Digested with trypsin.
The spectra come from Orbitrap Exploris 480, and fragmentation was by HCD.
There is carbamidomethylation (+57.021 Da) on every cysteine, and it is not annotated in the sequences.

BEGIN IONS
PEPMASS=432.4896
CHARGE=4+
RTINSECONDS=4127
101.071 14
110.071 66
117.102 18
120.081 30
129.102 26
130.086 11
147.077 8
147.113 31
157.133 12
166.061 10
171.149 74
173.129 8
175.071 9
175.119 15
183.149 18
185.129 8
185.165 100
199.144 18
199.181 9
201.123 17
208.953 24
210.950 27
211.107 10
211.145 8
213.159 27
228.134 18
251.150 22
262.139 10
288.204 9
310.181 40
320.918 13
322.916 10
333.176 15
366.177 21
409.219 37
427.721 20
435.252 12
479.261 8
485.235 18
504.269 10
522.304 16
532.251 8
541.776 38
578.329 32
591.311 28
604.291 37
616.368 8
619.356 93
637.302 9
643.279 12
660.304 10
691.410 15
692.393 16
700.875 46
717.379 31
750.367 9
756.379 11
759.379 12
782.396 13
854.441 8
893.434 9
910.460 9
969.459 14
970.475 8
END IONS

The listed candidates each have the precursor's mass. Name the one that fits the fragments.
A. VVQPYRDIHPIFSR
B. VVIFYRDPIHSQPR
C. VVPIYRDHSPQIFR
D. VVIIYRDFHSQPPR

Candidate A. The matched b and y ions number 8 for A, 2 for B, 2 for C and 2 for D.

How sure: confident
Annotated peaks: 101.071 is imm. Q, 110.071 is imm. H, 120.081 is imm. F, 171.149 is a(2), 175.119 is y(1), 199.144 is b(2), 310.181 is y(5)²⁺, 366.177 is internal DIH, 409.219 is y(3), 435.252 is y(7)²⁺, 522.304 is y(4), 532.251 is internal PYRD, 619.356 is y(5), 700.875 is y(11)²⁺, 782.396 is internal PYRDIH
Probably co-isolated: IVIDHLGVDADK, 3+, precursor 432.24. Ions: 147.113 is y(1), 213.159 is b(2), 262.139 is y(2), 333.176 is y(3), 578.329 is b(5), 604.291 is y(6), 691.410 is b(6), 717.379 is y(7), 854.441 is y(8), 969.459 is y(9)